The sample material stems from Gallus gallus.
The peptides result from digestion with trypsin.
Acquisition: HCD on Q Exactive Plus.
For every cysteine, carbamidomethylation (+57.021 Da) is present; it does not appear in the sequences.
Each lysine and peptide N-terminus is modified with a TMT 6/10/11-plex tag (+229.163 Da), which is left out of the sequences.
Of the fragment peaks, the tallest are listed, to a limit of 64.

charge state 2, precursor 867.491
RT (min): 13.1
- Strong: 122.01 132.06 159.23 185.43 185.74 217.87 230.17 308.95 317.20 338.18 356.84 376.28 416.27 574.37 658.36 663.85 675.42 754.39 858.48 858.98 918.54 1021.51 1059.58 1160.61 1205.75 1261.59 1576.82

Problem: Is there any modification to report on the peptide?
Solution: No reportable modification.

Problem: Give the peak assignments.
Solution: y1 (376.28), y3 (574.37), y4 (675.42), y7 (918.54), b1 (317.20), b2 (416.27), b4 (658.36), b9 (1059.58), b10 (1160.61), parent-H2O++ (858.48), parent-NH3++ (858.98), whole tag (230.17)

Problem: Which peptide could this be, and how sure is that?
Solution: SVQNSATAATPTK (near certain)